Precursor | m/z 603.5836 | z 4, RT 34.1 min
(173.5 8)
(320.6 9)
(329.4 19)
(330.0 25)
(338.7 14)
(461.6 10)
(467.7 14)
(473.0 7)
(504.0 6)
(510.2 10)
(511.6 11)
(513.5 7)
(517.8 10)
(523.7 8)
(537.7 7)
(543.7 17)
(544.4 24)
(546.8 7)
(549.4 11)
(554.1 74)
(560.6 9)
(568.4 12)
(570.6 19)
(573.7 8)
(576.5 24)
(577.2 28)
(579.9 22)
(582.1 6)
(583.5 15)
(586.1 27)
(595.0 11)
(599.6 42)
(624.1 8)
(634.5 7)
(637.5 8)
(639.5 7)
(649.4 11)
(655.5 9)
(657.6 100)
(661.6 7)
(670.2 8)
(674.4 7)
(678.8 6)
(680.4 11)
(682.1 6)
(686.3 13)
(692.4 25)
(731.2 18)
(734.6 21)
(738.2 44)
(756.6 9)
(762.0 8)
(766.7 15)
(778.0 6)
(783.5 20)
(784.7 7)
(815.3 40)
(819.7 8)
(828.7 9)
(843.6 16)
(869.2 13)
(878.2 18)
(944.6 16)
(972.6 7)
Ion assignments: 657.6 [y6], 815.3 [y16 2+], 692.4 [y20 3+], 734.6 [b14 2+], 783.5 [b7], 329.4 [y6 2+], 878.2 [b17 2+], 731.2 [y14 2+], 843.6 [y8], 944.6 [y9], 766.7 [y15 2+], 583.5 [b11 2+], 869.2 [b17-H2O 2+], 568.4 [b5], 511.6 [y15 3+], 680.4 [b20 3+], 649.4 [y19 3+], 756.6 [y7], 655.5 [b6], 828.7 [b16 2+], 560.6 [y5], 819.7 [b16-H2O 2+], 624.1 [y12 2+], 637.5 [b6-H2O], 473.0 [y9 2+], 661.6 [b13-H2O 2+], 784.7 [b7 13C], 639.5 [y6-H2O]
Proposed peptides:
#1 SLHETSKPAVDSSKTSVPVSVKK [99%]
Calculated monoisotopic mass: 2410.3068 Da
Intensity explained: 45%
Organism: Pogona vitticeps
Residues whose order the peaks leave open: S1-H3, V10-D11, S12-K14, V19-S20, V21-K23

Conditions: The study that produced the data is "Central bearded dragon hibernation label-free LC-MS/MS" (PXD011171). The origin of the sample is Pogona vitticeps. Protease used: trypsin. The instrument in this experiment was Orbitrap Fusion Lumos. MS2 resolution: low (0.5 m/z tolerance).